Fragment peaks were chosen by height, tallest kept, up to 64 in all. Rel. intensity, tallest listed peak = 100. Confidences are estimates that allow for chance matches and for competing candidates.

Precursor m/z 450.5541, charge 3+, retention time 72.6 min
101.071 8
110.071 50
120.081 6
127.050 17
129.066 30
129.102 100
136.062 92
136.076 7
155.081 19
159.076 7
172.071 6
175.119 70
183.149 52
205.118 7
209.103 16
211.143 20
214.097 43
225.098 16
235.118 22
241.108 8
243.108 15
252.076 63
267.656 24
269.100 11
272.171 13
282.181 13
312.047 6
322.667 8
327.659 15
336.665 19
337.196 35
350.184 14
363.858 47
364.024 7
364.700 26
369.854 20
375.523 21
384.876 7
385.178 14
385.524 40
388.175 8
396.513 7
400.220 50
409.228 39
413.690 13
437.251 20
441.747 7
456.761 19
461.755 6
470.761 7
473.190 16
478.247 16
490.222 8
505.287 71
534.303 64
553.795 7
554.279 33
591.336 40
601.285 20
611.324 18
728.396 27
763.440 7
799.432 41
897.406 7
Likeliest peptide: AGNPIAHIS[Phospho]PHR
Estimated probability: 99%
Mods: phosphorylation on S9
Bond coverage: 6 of 11
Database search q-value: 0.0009
Protein's organism: Homo sapiens
Measured neutral mass: 1348.640 Da
Order taken from the database: A1-G2, P4-I5, H7-S9, P10-H11
Ion assignments: y9-H3PO4++ 505.287; y1 175.119; y7-H3PO4++ 400.220; Imm-H 110.071; y7-H3PO4 799.432; y5-H3PO4 591.336; y3 409.228; y9++ 554.279; b2 129.066; y6-H3PO4 728.396; y6-H3PO4++ 364.700; y9+++ 369.854; y8-H3PO4++ 456.761; b3-H2O 225.098; y4-H3PO4 478.247; b3 243.108; y6++ 413.690; internal PIA 282.181; a2 101.071; b7-NH3++ 322.667; y3++ 205.118; b10-H3PO4++ 470.761; y7 897.406

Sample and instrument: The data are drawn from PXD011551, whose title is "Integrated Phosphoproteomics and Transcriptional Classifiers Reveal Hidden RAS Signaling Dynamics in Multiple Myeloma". organism=Homo sapiens. Sample conditions: health: multiple myeloma; strain: MM.1S; extract: phosphopeptide enrichment (Fe3+-IMAC). Proteolysis: trypsin. The fragmentation method was HCD, and the measurements were made on Q Exactive Plus.